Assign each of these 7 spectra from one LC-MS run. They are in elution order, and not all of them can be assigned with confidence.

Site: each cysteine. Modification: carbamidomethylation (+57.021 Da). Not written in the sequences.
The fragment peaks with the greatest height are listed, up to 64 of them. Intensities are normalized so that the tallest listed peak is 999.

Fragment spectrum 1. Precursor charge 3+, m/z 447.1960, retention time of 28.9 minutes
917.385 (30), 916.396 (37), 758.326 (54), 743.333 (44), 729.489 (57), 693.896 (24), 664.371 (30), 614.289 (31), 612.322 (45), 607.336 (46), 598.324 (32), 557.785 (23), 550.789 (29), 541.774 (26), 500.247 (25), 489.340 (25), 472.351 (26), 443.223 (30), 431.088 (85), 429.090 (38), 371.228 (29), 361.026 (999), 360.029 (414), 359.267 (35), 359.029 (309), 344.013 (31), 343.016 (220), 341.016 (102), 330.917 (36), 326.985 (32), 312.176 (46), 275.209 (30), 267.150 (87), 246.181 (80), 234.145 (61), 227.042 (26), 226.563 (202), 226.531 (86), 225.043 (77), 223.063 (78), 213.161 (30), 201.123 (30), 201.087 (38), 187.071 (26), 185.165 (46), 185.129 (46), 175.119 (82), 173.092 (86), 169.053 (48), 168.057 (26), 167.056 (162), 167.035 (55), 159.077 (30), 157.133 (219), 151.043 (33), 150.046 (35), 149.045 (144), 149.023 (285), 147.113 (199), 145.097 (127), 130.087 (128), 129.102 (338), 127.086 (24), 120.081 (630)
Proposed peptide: FFEGTGEEMHR [0.90]
Mods: none
Theoretical neutral mass: 1338.5663 Da
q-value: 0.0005
Marked peaks:
  120.081 Imm-F
  267.150 a2
  175.119 y1
  758.326 y6
  312.176 y2
  916.396 y8
  443.223 y3

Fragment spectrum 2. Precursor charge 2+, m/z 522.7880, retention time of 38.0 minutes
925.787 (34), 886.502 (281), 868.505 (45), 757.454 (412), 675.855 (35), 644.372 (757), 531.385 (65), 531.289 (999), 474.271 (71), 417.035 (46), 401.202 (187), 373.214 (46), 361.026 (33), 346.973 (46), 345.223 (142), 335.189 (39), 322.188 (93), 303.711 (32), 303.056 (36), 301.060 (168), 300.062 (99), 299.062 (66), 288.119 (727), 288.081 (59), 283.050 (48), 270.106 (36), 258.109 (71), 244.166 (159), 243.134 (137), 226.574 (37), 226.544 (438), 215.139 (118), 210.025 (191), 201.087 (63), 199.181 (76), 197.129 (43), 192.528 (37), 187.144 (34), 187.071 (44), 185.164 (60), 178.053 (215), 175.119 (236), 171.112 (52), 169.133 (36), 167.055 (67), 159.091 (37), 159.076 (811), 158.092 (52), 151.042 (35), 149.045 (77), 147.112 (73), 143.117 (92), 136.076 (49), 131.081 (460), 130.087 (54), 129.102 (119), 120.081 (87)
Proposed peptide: SAELIGEAVR [0.99]
Mods: none
Theoretical neutral mass: 1043.5611 Da
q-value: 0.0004
Marked peaks:
  531.289 y5
  159.076 b2
  644.372 y6
  288.119 b3
  131.081 a2
  757.454 y7
  886.502 y8
  175.119 y1
  401.202 b4
  345.223 y3
  243.134 EL internal
  215.139 EL-CO internal
  143.117 IG-CO internal
  258.109 GEA internal
  474.271 y4
  201.087 AE internal
  158.092 y1-NH3
  171.112 IG internal
  187.071 GE internal
  270.106 b3-H2O

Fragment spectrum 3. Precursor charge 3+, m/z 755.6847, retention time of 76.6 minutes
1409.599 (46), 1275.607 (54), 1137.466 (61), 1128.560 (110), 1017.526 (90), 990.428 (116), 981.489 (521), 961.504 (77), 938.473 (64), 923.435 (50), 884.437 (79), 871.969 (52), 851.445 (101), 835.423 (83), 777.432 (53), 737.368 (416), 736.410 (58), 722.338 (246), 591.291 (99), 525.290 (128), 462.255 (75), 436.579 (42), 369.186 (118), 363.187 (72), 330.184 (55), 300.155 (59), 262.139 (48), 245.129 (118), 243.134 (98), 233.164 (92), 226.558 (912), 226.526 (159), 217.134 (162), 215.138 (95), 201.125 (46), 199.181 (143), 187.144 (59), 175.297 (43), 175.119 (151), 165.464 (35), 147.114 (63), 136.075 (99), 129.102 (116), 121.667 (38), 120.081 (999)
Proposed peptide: LEGVACSSDAFFPFPDNVHR [0.90]
Mods: only the fixed ones
Theoretical neutral mass: 2264.0321 Da
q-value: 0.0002
Protein: MGS-like domain-containing protein (FOMPIDRAFT_1060110, S8ECN6)
Marked peaks:
  120.081 Imm-F
  981.489 y8
  737.368 y6
  722.338 y12-H2O++
  217.134 FP-CO internal
  175.119 y1
  525.290 y4
  245.129 FP internal
  369.186 y6++
  990.428 b10
  1128.560 y9
  243.134 b2
  215.138 a2
  884.437 y7
  300.155 b3
Looks chimeric with: ILQHMIDSQSEFIMEVTDK/3 at m/z 755.37, with y1 147.114, y2 262.139, y3 363.187, y4 462.255, y7 835.423, b7 851.445, b8 938.473

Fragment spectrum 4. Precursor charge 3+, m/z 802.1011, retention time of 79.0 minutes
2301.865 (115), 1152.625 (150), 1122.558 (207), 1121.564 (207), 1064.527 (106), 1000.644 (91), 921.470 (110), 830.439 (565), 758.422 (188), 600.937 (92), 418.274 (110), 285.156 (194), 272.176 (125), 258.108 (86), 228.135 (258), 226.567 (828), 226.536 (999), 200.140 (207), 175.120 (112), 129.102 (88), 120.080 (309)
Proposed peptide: NLGLPKFPTTTIGSFPQTSEIR [0.90]
Mods: none
Theoretical neutral mass: 2403.2798 Da
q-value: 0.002
Protein: 5-methyltetrahydropteroyltriglutamate--homocysteine S-methyltransferase (FOMPIDRAFT_1022298, S8EFF6)
Marked peaks:
  830.439 y7
  120.080 Imm-F
  228.135 b2
  1121.564 y10
  1122.558 y10 isotope
  200.140 a2
  285.156 b3
  175.120 y1

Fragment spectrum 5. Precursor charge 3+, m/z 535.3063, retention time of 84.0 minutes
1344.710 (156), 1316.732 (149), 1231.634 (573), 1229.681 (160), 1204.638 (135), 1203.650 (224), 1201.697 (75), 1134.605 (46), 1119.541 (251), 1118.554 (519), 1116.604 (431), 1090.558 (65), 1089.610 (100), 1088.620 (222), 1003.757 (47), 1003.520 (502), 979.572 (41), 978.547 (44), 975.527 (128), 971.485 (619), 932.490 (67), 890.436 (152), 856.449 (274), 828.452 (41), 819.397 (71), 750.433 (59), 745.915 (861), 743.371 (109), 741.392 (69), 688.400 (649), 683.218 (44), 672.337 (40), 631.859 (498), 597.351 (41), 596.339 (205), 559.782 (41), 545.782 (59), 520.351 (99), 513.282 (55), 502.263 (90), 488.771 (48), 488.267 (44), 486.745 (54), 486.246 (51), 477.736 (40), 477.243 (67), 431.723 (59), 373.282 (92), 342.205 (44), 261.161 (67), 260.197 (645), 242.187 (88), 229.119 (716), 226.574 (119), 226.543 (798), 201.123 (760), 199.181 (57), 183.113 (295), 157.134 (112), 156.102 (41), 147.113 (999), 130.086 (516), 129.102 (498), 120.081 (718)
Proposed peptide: IDLAGRDLTEFLIK [0.99]
Mods: none
Theoretical neutral mass: 1602.8981 Da
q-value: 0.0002
Marked peaks:
  147.113 y1
  745.915 y13++
  201.123 a2
  120.081 Imm-F
  229.119 b2
  688.400 y12++
  260.197 y2
  1231.634 b11
  130.086 y1-NH3
  129.102 y1-H2O
  631.859 y11++
  596.339 y10++
  1344.710 b12
  520.351 y4
  373.282 y3
  242.187 y2-H2O
  741.392 b7
  261.161 FL internal
  750.433 y6
  342.205 b3
  978.547 y8

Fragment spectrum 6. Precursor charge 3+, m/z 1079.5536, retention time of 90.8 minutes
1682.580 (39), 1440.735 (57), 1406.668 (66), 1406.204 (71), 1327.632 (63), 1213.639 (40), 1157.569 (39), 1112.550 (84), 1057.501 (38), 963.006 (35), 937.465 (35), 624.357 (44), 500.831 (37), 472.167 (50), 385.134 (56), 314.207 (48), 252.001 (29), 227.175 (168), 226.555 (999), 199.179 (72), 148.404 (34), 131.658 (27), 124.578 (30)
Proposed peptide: ILISPDGDITVTNDGATILSQMEVEHQIAR [0.60]
Marked peaks:
  227.175 b2
  1112.550 y9
  199.179 a2
  1327.632 y11
  1440.735 y12
  385.134 PDGD internal
  314.207 LIS internal
  624.357 y5
  1213.639 y22++

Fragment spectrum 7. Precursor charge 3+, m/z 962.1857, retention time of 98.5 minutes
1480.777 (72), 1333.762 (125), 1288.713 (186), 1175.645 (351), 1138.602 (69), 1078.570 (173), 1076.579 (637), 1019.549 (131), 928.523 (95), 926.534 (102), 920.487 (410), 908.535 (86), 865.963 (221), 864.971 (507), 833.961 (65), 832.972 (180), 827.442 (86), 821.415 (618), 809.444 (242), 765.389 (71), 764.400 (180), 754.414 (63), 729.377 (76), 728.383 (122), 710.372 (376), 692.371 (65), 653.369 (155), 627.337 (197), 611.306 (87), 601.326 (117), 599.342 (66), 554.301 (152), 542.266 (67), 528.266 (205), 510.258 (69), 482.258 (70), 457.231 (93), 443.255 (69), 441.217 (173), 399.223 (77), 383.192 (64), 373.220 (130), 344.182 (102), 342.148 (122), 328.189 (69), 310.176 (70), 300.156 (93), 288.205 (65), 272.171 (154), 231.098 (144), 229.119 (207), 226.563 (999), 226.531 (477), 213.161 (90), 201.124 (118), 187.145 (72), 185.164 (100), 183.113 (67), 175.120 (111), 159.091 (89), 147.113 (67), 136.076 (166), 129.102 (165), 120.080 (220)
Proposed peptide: EVVEAVTVVETPPM[+15.9949]VIVGVVGYVETPR [0.99]
Mods: oxidation on M14
Theoretical neutral mass: 2883.5303 Da
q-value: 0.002
Protein: 60S ribosomal protein L3 (FOMPIDRAFT_1022664, S8FN91)
Marked peaks:
  1076.579 y10
  821.415 y7
  864.971 y16++
  920.487 y8
  710.372 b7-H2O
  1175.645 y11
  809.444 b8-H2O
  229.119 b2
  528.266 b5
  627.337 b6
  1288.713 y12
  832.972 y16-CH4SO++
  764.400 y6
  441.217 PPM[+15.9949]V internal
  136.076 Imm-Y
  653.369 PPM[+15.9949]VIV internal
  272.171 y2
  554.301 PPM[+15.9949]VI internal
  231.098 ET internal
  1019.549 y9
  373.220 y3
  342.148 PPM[+15.9949] internal
  728.383 b7
  201.124 a2
  601.326 y5
  175.120 y1
  926.534 b9
  185.164 VI-CO internal
  300.156 VEA internal
  457.231 b4
  213.161 VI internal
  827.442 b8
  399.223 VVEA internal
  310.176 b3-H2O
  1138.602 b11-H2O
  510.258 b5-H2O
  328.189 b3
  599.342 a6

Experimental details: The sample was sourced from Fomitopsis pinicola. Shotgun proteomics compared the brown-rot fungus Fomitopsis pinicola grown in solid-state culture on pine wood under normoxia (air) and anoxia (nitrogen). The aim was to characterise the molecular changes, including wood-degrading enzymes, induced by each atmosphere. Digested with trypsin. Instrument = Orbitrap Exploris 480.